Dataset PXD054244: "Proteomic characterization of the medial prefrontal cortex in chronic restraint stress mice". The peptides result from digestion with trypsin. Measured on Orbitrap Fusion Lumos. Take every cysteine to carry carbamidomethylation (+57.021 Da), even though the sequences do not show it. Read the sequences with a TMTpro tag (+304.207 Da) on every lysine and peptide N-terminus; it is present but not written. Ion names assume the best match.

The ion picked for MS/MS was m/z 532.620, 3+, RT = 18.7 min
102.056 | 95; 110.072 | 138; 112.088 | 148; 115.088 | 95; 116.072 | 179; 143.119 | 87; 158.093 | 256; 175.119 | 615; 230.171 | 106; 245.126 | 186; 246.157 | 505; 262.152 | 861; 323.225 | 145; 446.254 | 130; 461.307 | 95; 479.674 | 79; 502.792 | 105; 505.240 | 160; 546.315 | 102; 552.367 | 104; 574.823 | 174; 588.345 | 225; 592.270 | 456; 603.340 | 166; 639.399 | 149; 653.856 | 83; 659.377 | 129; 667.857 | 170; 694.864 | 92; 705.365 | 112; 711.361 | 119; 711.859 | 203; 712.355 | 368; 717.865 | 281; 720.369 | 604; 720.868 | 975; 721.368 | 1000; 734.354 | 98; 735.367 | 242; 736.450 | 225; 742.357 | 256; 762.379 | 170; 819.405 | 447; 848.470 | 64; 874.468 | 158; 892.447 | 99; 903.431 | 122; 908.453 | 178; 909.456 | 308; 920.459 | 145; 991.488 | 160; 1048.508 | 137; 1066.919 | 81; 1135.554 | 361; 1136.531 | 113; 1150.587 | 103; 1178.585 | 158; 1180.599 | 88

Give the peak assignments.
175.119  y1 +R
262.152  y2 +S
505.240  y5 +GGE
592.270  y6 +S
705.365  y7 +L
762.379  y8 +G
819.405  y9 +G
920.459  y10 +T
991.488  y11 +A
1048.508  y12 +G
1135.554  y13 +S
461.307  b1 +R
446.254  b7²⁺
502.792  b8²⁺ +L
546.315  b9²⁺ +S
574.823  b10²⁺ +G
603.340  b11²⁺ +G
667.857  b12²⁺ +E
711.361  b13²⁺ +S
158.093  y1-NH3
245.126  y2-NH3
903.431  y10-NH3
588.345  b3-NH3
659.377  b4-NH3
874.468  b7-NH3
102.056  imm E
112.088  imm R-NH3
711.859  b13²⁺ M+1

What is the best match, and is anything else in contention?
RSGATGGLSGGESR
Conf.: very high, 99%

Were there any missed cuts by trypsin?
1 (after R1).

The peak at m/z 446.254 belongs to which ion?
The peak at m/z 446.254 belongs to b7²⁺, i.e. the first 7 residues (RSGATGG), charge 2+.

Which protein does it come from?
Centromere protein V (Cenpv, Q9CXS4), residues 17 to 30.

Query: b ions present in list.
b1, b7, b8, b9, b10, b11, b12 and b13.